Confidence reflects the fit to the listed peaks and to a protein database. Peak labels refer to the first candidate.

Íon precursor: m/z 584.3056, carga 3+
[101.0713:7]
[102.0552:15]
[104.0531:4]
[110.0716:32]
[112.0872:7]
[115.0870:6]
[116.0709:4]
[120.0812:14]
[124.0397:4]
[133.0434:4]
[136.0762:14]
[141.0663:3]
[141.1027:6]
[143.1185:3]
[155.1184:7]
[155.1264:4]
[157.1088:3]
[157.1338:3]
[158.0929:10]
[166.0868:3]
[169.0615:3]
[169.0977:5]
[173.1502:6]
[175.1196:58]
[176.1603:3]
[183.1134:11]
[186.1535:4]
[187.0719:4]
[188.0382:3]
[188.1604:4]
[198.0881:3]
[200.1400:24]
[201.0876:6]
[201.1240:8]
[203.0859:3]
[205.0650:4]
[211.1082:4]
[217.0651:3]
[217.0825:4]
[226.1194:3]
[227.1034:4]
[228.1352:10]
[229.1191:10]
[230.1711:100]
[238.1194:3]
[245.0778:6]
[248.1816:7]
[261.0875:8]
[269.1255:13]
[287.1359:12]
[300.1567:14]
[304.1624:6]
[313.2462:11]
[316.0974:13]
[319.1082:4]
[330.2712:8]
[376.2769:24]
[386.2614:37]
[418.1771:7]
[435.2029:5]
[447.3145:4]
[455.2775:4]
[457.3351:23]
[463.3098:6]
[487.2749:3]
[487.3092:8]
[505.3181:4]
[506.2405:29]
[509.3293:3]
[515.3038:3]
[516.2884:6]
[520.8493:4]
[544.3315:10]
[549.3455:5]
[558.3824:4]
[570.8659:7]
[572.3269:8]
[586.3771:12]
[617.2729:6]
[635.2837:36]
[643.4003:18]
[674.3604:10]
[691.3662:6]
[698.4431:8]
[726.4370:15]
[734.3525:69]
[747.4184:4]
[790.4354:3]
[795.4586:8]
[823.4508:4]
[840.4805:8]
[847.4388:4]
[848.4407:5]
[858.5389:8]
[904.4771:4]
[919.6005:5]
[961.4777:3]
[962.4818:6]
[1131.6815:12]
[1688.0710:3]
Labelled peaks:
y1: 175.1196
y2: 304.1624
y3: 435.2029
y4: 506.2405
y5: 635.2837
y6: 734.3525
y7: 847.4388
y8: 961.4777
b2: 457.3351
b3: 586.3771
b4: 643.4003
b5: 790.4354
b6: 904.4771
y1-H2O: 157.1088
y1-NH3: 158.0929
y2-NH3: 287.1359
y3-NH3: 418.1771
y5-H2O: 617.2729
b5-CH4SO: 726.4370
b6-CH4SO: 840.4805
a3: 558.3824
internal-VEA: 300.1567
internal-GM[Oxidation]N: 319.1082
internal-K[TMT6plex]EG: 544.3315
internal-K[TMT6plex]EGM[Oxidation]: 691.3662
imm. E: 102.0552
imm. M: 104.0531
imm. R-NH3: 112.0872
whole tag: 230.1711
y7 isotope: 848.4407
Putative peptide: VK[TMT6plex]EGM[Oxidation]NIVEAMER
Confidence: 0.99
Alternative assignments: nothing close
Mods: a TMT 6/10/11-plex tag on K2 and oxidation on M5
Chemical formula: C70[13C]4H128N19[15N]O24S2
Bond coverage: 11 of 12
Protein match: Peptidyl-prolyl cis-trans isomerase A (PPIA, P62937)
Protein positions: 132-144
Taxon: Homo sapiens
Precursor neutral mass: 1749.895 Da
Residues the ladder does not order: V1-K2

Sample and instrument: Species sampled: Homo sapiens. The sample: strain: iPSC line with NKX2-1 GFP and SFTPC tdTomato reporters; material: iPSC-derived alveolar epithelial type 2 cells; genotype: doxycycline-inducible KRAS G12D in AAVS1; extract: whole proteome; tmt mix: doxycycline vs vehicle. The sample was digested using trypsin. For these measurements the instrument was Q Exactive HF-X. Where isotope peaks gave a fragment's charge, it was converted to its singly charged m/z.